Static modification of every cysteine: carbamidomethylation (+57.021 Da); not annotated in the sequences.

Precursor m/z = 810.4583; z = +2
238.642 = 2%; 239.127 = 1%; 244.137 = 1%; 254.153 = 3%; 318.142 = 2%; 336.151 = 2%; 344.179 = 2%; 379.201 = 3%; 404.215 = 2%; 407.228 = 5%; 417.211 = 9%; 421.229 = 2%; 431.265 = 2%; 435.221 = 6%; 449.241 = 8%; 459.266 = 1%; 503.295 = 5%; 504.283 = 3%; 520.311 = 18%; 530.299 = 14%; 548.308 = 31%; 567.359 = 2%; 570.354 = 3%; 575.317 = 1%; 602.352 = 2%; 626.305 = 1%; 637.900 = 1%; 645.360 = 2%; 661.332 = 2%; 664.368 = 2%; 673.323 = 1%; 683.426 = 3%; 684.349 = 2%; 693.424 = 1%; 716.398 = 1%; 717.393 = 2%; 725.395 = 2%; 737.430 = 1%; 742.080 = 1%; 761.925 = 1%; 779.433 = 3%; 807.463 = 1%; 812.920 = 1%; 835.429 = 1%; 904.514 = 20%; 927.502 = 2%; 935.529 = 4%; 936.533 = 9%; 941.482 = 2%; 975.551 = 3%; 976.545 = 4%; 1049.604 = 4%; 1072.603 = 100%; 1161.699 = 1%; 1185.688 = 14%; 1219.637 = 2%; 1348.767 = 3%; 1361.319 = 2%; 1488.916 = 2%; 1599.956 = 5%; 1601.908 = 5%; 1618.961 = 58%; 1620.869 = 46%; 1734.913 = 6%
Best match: VATYLPAPEGLK(hib)FK
Assignment confidence: moderate, 75%
Next best: VATYLPAPEGLKFK(hib) [very low, 10%]
Measured neutral mass: 1618.902 Da
Labelled peaks (first sequence):
- 807.46: y6
- 904.51: y7
- 975.55: y8
- 1072.60: y9
- 1185.69: y10
- 435.22: b4
- 548.31: b5
- 645.36: b6
- 716.40: b7
- 254.15: b3-H2O
- 417.21: b4-H2O
- 530.30: b5-H2O
- 407.23: a4
- 520.31: a5
- 449.24: int ATYL

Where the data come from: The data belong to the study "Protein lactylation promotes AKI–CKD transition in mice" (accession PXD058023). Sample source (organism): Mus musculus. Sample conditions: material: kidney. The digesting enzyme was trypsin. Measured on timsTOF Pro. Fragment m/z values are singly charged equivalents where a charge could be assigned, and as recorded otherwise.